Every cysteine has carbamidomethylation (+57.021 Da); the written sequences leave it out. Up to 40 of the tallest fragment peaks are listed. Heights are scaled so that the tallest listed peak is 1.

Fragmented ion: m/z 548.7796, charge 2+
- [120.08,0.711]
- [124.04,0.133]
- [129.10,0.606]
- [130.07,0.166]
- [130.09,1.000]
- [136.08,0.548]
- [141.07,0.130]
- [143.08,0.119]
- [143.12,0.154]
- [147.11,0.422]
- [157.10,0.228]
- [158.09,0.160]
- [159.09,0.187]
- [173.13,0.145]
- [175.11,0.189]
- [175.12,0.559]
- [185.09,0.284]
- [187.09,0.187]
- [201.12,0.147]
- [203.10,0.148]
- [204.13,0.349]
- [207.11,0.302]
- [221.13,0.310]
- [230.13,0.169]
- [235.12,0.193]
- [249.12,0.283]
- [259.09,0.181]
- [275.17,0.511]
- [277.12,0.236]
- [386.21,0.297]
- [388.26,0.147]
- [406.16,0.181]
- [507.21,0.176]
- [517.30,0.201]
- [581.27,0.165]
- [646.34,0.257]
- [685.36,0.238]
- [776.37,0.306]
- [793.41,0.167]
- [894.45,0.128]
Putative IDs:
#1 TTTFEEIAGK (prob. 99%)
Mods: none | Monoisotopic mass: 1095.5448 Da | Mass error: -0.1 ppm | Intensity explained: 59% | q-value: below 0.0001 | Source protein: DNA polymerase I (polA, B4EZ66) | Organism: Proteus mirabilis
Annotation:
immonium F 120.08
y1-18 129.10
y1-17 130.09
y1 147.11
a2 175.11
b2-18 185.09
b2 203.10
y2 204.13
int(TF-28) 221.13
int(TF) 249.12
int(EE) 259.09
y3 275.17
int(FE) 277.12
y4 388.26
int(FEE) 406.16
int(TFEE) 507.21
y5 517.30
y6 646.34
y7 793.41
y8 894.45

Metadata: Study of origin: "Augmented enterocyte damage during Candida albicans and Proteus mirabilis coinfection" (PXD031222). The study covers Candida albicans and Proteus mirabilis HI4320. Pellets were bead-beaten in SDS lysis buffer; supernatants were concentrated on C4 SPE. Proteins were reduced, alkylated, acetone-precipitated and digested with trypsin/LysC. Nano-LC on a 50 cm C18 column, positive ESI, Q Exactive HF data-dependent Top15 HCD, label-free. Experimental condition: strain: HI4320; medium: KBM cell culture medium; treatment: none (unconditioned medium); time: 5 h. Digestion protease: trypsin. Measured on Q Exactive HF.